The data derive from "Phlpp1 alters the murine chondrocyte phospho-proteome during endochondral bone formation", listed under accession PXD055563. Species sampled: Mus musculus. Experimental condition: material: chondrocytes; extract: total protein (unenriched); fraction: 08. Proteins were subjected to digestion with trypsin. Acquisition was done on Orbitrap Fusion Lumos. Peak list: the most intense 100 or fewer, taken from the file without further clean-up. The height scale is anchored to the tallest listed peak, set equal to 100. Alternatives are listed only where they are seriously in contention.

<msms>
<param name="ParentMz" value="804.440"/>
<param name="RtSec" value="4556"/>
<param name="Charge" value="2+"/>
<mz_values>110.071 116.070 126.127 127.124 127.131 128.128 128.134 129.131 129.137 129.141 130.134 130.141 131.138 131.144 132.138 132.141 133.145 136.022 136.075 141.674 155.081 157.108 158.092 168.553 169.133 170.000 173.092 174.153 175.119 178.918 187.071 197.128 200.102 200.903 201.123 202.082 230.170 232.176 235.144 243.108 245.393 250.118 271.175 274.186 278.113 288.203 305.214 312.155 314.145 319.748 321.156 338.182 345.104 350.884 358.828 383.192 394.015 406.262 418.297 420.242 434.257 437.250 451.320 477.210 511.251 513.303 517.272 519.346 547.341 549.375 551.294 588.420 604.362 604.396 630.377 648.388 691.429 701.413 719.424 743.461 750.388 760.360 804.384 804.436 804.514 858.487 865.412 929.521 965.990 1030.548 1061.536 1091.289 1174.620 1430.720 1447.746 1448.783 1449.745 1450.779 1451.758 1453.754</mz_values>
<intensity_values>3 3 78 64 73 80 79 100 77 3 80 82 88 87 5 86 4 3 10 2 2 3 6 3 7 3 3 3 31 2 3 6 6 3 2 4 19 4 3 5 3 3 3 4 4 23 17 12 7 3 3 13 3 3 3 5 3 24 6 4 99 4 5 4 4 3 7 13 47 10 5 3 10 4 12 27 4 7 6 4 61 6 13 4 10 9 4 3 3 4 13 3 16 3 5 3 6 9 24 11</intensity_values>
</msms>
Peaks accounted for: reporter ion = 126.127 | reporter ion = 127.124 | reporter ion = 127.131 | reporter ion = 128.128 | reporter ion = 128.134 | reporter ion = 129.131 | reporter ion = 129.137 | reporter ion = 129.141 | reporter ion = 130.134 | reporter ion = 130.141 | reporter ion = 131.138 | reporter ion = 131.144 | reporter ion = 132.138 | reporter ion = 132.141 | reporter ion = 133.145 | immonium Y = 136.075 | y1-H2O = 157.108 | y1-NH3 = 158.092 | int PV-CO = 169.133 | y1 = 175.119 | int N[+0.9840]A = 187.071 | int PV = 197.128 | int AQ = 200.102 | int QN = 243.108 | int NY-CO = 250.118 | y2 = 274.186 | int NY = 278.113 | intact tag = 305.214 | int PVN[+0.9840] = 312.155 | int AQN = 314.145 | int PVN[+0.9840]A = 383.192 | a1 = 406.262 | b1 = 434.257 | y3 = 437.250 | int AQNY = 477.210 | int PVN[+0.9840]AQ = 511.251 | a2 = 519.346 | b2 = 547.341 | y4 = 551.294 | b4 = 743.461 | y6 = 750.388 | prec++ = 804.436 | b5 = 858.487 | y7 = 865.412 | b6 = 929.521 | y9 = 1061.536 | y10 = 1174.620
Leading candidate: [+304.2071]-ELPVN[+0.9840]AQNYVR
Probability: 99%
PTMs: a TMTpro tag on the N-terminus and deamidation on N5; Calculated monoisotopic mass: 1606.8640 Da; Matched intensity: 81%; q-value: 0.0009; Protein: Adenylosuccinate synthetase isozyme 2 (Adss2, P46664); Location: 420-430; Organism: Mus musculus; Order not fixed by the main ion series: P3-V4